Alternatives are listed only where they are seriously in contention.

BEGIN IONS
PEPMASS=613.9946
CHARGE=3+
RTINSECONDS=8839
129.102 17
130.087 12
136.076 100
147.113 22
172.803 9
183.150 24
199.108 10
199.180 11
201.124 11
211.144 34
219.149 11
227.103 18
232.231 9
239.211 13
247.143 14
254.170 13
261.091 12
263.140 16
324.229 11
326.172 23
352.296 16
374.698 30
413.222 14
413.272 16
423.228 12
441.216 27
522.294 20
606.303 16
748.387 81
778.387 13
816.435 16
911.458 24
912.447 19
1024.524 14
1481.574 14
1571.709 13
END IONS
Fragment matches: 136.076: imm(Y) | 748.387: y6 | 211.144: internal PL | 374.698: y6++ | 441.216: b4-H2O | 911.458: y7 | 183.150: internal PL-CO | 326.172: y5++ | 147.113: y1 | 522.294: y4 | 227.103: internal PE | 129.102: y1-H2O | 606.303: b5 | 816.435: b7 | 247.143: internal VF | 261.091: b2 | 130.087: y1-NH3 | 423.228: y3 | 219.149: internal VF-CO | 324.229: internal PLL | 199.108: internal PE-CO
Sequence: EMVVFPLLYPEVFEK (prob. 0.99)
Explained intensity: 73%
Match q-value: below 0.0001
Protein match: ATPase family AAA domain-containing protein 2 (Atad2, Q8CDM1)
Protein's organism: Mus musculus
Observed mass: 1838.962 Da
Residues the ladder does not order: E1-M2, V3-F5, P6-L7, F13-E14

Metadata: The biological source of the sample is Mus musculus. Digestion: trypsin. Setup: Q Exactive Plus, HCD.